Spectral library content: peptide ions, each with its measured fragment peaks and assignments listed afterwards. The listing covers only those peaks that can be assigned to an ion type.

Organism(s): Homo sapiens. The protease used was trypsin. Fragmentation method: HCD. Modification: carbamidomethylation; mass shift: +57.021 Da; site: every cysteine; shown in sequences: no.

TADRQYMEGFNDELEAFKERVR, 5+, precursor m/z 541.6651
```
101.071 / 74 "immonium Q"
102.055 / 371 "immonium E"
104.053 / 177 "immonium M"
120.081 / 999 "immonium F"
136.076 / 431 "immonium Y"
145.097 / 143 "a2+"
155.081 / 28 "b2-H2O+"
159.077 / 42 "internal AD-CO"
173.092 / 79 "b2+"
175.119 / 102 "y1+"
177.102 / 109 "internal GF-CO"
187.071 / 45 "internal AD"
205.097 / 40 "internal GF"
215.139 / 80 "internal EL-CO"
243.134 / 38 "internal EL"
245.075 / 28 "internal DE"
261.091 / 26 "internal ME"
262.118 / 26 "internal FN"
368.175 / 26 "b6++"
417.751 / 30 "y6++"
453.270 / 127 "y7++"
517.791 / 226 "y8++"
572.276 / 40 "b5+"
574.334 / 204 "y9++"
629.849 / 42 "y10-H2O++"
638.854 / 91 "y10++"
687.861 / 26 "y11-NH3++"
696.367 / 91 "y11++"
735.341 / 69 "b6+"
753.388 / 95 "y12++"
855.434 / 44 "y14++"
866.376 / 34 "b7+"
1052.439 / 25 "b9+"
```
Probability: 99%

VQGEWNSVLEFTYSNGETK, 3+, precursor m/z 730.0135
```
120.081 / 571 "immonium F"
129.102 / 52 "y1-H2O+"
130.087 / 23 "y1-NH3+"
136.076 / 256 "immonium Y"
147.113 / 63 "y1+"
159.092 / 70 "immonium W"
187.108 / 140 "internal SV"
211.109 / 136 "b2-NH3+"
215.139 / 95 "internal LE-CO"
221.129 / 124 "internal FT-CO"
228.135 / 259 "b2+"
230.151 / 22 "y2-H2O+"
231.114 / 80 "internal FT-H2O"
237.123 / 87 "internal TY-CO"
243.135 / 338 "internal LE"
248.161 / 289 "y2+"
249.124 / 123 "internal FT"
265.120 / 26 "internal TY"
285.156 / 21 "b3+"
301.129 / 51 "internal WN"
315.130 / 22 "internal QGE"
342.202 / 21 "internal VLE"
359.194 / 27 "y3-H2O+"
373.152 / 22 "internal GEW"
414.200 / 93 "b4+"
434.226 / 126 "y4+"
487.196 / 20 "internal GEWN"
491.252 / 23 "internal LEFT"
548.270 / 290 "y5+"
600.277 / 90 "b5+"
617.293 / 23 "y6-H2O+"
618.278 / 58 "y6-NH3+"
635.302 / 853 "y6+"
697.301 / 48 "b6-NH3+"
714.319 / 96 "b6+"
780.357 / 54 "y7-H2O+"
781.337 / 74 "y7-NH3+"
783.343 / 231 "b7-H2O+"
798.365 / 999 "y7+"
801.358 / 213 "b7+"
881.406 / 25 "y8-H2O+"
882.410 / 171 "b8-H2O+"
883.399 / 190 "b8-NH3+"
899.413 / 635 "y8+"
995.505 / 59 "b9-H2O+"
1013.507 / 110 "b9+"
1028.473 / 113 "y9-H2O+"
1029.464 / 58 "y9-NH3+"
1046.482 / 395 "y9+"
1124.536 / 52 "b10-H2O+"
1142.544 / 191 "b10+"
1157.524 / 120 "y10-H2O+"
1175.525 / 204 "y10+"
1270.604 / 75 "y11-H2O+"
1288.618 / 128 "y11+"
1289.616 / 132 "b11+"
1372.647 / 61 "b12-H2O+"
```
Probability: 99%

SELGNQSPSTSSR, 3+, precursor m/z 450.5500
```
171.114 / 75 "internal LG"
172.073 / 27 "internal GN"
175.120 / 42 "y1+"
189.089 / 999 "a2+"
199.073 / 37 "b2-H2O+"
216.616 / 31 "y4-H2O++"
217.084 / 888 "b2+"
243.109 / 45 "internal NQ"
262.152 / 35 "y2+"
285.158 / 129 "internal LGN"
317.665 / 60 "y6++"
349.186 / 129 "y3+"
352.174 / 123 "y7-H2O++"
416.204 / 121 "y8-H2O++"
432.224 / 158 "y4-H2O+"
473.228 / 66 "y9-H2O++"
501.737 / 120 "y10-H2O++"
537.267 / 173 "y5+"
558.282 / 75 "y11-H2O++"
616.306 / 222 "y6-H2O+"
629.297 / 75 "b6+"
634.322 / 720 "y6+"
703.342 / 189 "y7-H2O+"
721.356 / 143 "y7+"
831.407 / 252 "y8-H2O+"
1002.467 / 74 "y10-H2O+"
```
Probability: 99%